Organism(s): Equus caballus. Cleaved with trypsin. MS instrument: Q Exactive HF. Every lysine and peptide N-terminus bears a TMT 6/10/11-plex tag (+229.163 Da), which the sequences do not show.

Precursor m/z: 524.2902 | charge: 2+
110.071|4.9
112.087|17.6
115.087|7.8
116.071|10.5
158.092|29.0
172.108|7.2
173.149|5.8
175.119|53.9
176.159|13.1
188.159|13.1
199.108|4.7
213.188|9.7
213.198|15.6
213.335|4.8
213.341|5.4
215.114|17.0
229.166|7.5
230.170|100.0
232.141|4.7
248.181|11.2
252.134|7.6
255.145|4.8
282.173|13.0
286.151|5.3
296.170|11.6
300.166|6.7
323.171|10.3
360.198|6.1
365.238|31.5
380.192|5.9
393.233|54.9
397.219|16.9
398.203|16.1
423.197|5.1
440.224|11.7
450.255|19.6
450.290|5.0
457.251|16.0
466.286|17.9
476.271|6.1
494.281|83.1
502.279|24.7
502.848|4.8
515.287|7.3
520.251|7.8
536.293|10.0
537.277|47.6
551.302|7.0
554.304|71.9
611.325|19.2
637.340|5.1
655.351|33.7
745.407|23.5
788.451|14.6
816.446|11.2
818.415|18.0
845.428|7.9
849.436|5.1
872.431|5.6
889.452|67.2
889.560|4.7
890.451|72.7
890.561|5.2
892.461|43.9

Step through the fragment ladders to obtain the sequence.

The precursor sits at m/z 524.2902 with charge 2+, so the neutral mass is 1046.566 Da.

Here is the y series, read from the C-terminus and starting from water plus a proton (19.018):
y1 175.119: +156.101 = R
y2 232.141: +57.022 = G
y? 360.198: +128.057 = a gap that fits Q, or A + G (order open)
y? 457.251: +97.053 = P
y? 554.304: +97.053 = P
y? 655.351: +101.047 = T
Interval from the last y ion to the full peptide (MH+): 392.22 = Y with the terminal +229.16

Start at 1.007 (a proton) and follow the b series from the N-terminus:
b1 393.233: +392.226 = Y with the terminal +229.16
b2 494.281: +101.048 = T
b? 745.407: +251.126 = a gap, left open
b? 816.446: +71.039 = A
Subtracting water and the last b ion from MH+: 213.12 = a gap that fits G + R, or N + V (order open)

b 745.407 plus y 360.198 differs from the neutral mass plus two protons by 57.02 = G

The peptide matched here is YTPPGAGR; its mass is calculated as 1046.571 Da.

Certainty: 99%
Marked peaks:
y1	175.119
y2	232.141
y4	360.198
y5	457.251
y6	554.304
y7	655.351
b1	393.233
b2	494.281
b5	745.407
b6	816.446
y1-NH3	158.092
y2-NH3	215.114
y3-NH3	286.151
y5-NH3	440.224
y6-NH3	537.277
y7-H2O	637.340
b2-H2O	476.271
a1	365.238
a2	466.286
a6	788.451
parent-H2O++	515.287
TP internal	199.108
PPG internal	252.134
PPGA internal	323.171
PPGAG internal	380.192
imm R-NH3	112.087
whole tag	230.170